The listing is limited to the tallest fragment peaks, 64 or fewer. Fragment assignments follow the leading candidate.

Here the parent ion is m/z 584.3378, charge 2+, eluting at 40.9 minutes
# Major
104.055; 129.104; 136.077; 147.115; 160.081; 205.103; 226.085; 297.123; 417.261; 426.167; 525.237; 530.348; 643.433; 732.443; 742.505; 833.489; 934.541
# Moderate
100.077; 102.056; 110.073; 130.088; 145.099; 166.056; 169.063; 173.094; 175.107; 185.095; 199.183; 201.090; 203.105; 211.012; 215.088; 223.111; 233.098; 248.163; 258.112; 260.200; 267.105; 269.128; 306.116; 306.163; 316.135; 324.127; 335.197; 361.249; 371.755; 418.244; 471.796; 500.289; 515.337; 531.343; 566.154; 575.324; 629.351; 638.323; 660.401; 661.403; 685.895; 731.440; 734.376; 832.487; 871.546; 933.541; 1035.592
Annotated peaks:
  147.115 y1
  417.261 y3
  530.348 y4
  643.433 y5
  742.505 y6
  371.755 y6^2+
  871.546 y7
  471.796 y8^2+
  169.063 b2
  226.085 b3
  297.123 b4
  426.167 b5
  525.237 b6
  638.323 b7
  129.104 y1-H2O
  130.088 y1-NH3
  734.376 b8-NH3
  269.128 a4
  575.324 precursor-H2O^2+
  173.094 internal AE-CO
  201.090 internal AE
  258.112 internal GAE
  102.056 imm. E
Sequence: AN[-17.0265]GAEVLINRK, 0.70
Measured neutral mass: 1166.661 Da

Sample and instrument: Sample conditions: material: bacterial cells; medium: meat simulation medium; time: exponential growth phase. Protease: trypsin. Instrument = Q Exactive HF-X; fragmentation = HCD.